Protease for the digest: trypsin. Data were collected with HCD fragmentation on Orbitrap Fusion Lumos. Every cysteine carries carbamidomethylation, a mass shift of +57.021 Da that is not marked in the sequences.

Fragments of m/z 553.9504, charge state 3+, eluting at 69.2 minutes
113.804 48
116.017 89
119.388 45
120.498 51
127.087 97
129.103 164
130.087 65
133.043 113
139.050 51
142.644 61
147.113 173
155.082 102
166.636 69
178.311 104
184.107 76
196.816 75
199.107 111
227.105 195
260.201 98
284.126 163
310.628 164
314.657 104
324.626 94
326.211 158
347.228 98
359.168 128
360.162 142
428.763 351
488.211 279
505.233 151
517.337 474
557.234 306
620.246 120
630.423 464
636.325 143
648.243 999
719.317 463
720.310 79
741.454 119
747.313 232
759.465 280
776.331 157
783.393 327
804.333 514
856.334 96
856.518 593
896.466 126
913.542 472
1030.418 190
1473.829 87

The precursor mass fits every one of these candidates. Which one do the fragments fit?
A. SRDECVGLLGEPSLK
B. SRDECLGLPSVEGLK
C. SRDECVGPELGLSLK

C
The b and y ion matches total 12 for A, 6 for B and 16 for C.

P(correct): 99%
Fragment assignments: 648.243: b(5); 856.518: y(8); 804.333: b(7); 517.337: y(5); 913.542: y(9); 630.423: y(6); 719.317: a(6); 428.763: y(8)++; 759.465: y(7); 488.211: b(4); 747.313: b(6); 227.105: int. PE; 1030.418: b(9); 147.113: y(1); 129.103: y(1)-H2O; 284.126: int. GPE; 359.168: b(3); 620.246: a(5); 741.454: y(7)-H2O; 133.043: immonium C(cam); 199.107: int. PE-CO; 155.082: int. GP; 260.201: y(2); 347.228: y(3); 127.087: int. GP-CO; 324.626: b(5)++; 130.087: y(1)-NH3